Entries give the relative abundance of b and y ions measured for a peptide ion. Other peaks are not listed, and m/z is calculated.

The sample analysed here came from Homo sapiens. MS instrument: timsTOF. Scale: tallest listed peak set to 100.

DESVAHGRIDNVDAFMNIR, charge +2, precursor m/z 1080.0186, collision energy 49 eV
852.396 77 [b8] | 866.419 62 [y7] | 965.487 70 [y8] | 1079.530 78 [y9] | 1080.507 100 [b10] |
1307.641 11 [y11]

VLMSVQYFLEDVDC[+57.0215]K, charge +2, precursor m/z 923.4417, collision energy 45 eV
213.160 29 [b2] | 307.143 45 [y2] | 344.200 55 [b3] | 422.170 33 [y3] | 431.232 100 [b4] |
521.239 26 [y4] | 530.301 34 [b5] | 636.266 68 [y5] | 658.359 29 [b6] | 765.308 43 [y6] |
821.423 10 [b7] | 878.392 67 [y7] | 1025.461 42 [y8] | 1188.524 19 [y9] | 1210.618 13 [b10] |
1316.583 48 [y10] | 1415.651 20 [y11] | 1502.683 28 [y12]

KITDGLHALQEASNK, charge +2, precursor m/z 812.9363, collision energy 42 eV
242.186 93 [b2] | 261.156 65 [y2] | 343.234 60 [b3] | 348.188 24 [y3] | 419.225 53 [y4] |
458.261 63 [b4] | 515.282 80 [b5] | 548.267 57 [y5] | 628.366 73 [b6] | 676.326 72 [y6] |
765.425 62 [b7] | 789.410 32 [y7] | 836.462 48 [b8] | 860.447 45 [y8] | 949.547 42 [b9] |
997.506 34 [y9] | 1077.605 60 [b10] | 1110.590 20 [y10] | 1167.612 100 [y11] | 1206.648 19 [b11] |
1277.685 48 [b12] | 1364.717 93 [b13] | 1383.686 26 [y13]